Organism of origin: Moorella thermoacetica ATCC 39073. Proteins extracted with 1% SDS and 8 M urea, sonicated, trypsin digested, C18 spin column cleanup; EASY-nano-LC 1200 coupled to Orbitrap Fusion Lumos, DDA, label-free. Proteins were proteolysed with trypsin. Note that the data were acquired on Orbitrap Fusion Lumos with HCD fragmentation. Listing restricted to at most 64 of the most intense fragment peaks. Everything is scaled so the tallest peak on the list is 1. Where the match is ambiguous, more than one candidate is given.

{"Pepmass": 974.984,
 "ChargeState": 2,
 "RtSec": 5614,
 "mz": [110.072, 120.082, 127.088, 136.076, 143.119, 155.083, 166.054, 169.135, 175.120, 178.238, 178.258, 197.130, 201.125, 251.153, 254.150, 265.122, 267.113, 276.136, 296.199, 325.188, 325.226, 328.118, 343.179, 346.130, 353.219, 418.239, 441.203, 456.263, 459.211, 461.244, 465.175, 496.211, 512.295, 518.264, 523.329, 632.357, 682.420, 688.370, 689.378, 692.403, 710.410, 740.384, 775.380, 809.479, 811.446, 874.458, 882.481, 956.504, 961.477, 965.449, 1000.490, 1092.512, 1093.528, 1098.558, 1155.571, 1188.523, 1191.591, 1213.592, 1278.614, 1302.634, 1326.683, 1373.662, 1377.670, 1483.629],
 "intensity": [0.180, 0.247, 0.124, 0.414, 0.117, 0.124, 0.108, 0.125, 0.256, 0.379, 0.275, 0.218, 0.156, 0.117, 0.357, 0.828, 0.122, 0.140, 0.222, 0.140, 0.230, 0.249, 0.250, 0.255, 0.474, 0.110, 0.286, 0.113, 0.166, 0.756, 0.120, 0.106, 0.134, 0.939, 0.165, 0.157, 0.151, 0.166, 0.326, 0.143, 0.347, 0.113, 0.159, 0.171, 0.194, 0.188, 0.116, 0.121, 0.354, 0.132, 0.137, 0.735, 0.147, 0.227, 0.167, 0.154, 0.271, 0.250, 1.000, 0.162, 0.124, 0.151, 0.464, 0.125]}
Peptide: EDTILVSVMSVNNEVGSR
Confidence in the match: 99%
Modifications: none
Calculated monoisotopic mass: 1947.9572 Da
Explained intensity: 29%
Bond coverage: 11 of 17
Assigned peaks: 1278.614 [y12], 1092.512 [y10], 1377.670 [y13], 961.477 [y9], 441.203 [b4-H2O], 1191.591 [y11], 175.120 [y1], 346.130 [b3], 328.118 [b3-H2O], 874.458 [y8], 459.211 [b4], 775.380 [y7], 740.384 [b7-H2O], 418.239 [y4]